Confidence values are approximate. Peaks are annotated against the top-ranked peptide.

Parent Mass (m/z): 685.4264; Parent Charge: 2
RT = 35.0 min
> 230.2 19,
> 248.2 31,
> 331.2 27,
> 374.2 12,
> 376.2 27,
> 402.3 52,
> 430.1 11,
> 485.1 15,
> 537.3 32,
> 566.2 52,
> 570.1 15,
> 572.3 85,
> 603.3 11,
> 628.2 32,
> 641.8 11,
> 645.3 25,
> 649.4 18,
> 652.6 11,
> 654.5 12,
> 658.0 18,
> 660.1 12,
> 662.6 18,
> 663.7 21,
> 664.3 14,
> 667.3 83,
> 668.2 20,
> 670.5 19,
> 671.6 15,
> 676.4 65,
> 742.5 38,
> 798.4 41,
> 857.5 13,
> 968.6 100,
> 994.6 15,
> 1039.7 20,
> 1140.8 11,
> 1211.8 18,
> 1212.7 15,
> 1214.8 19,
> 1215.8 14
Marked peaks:
331.2: b1
374.2: a2
376.2: y1
402.3: b2
485.1: y6++
572.3: y3
628.2: b4
676.4: parent-H2O++
742.5: y4
798.4: b5
968.6: y6
994.6: b7
1039.7: y7
Likeliest peptide: [+229.1629]-TAPEK[+42.0106]PVK[+229.1629], 0.99
Calculated monoisotopic mass: 1368.8382 Da | Species: Homo sapiens

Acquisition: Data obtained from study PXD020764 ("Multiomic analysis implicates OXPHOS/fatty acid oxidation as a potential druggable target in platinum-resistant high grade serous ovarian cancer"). In terms of species, the sample is from Homo sapiens. Sample details: material: cells; health: high grade serous ovarian cancer; extract: acetyl-lysine peptide enrichment (acetylome); multiplexed conditions: cell line pairs (platinum-sensitive and resistant), carboplatin 8 h, 24 h or vehicle, plus bridge channel. Proteins were subjected to digestion with trypsin. These are CID spectra acquired on Orbitrap Fusion. The fragment scans are low resolution (about ±0.5 m/z).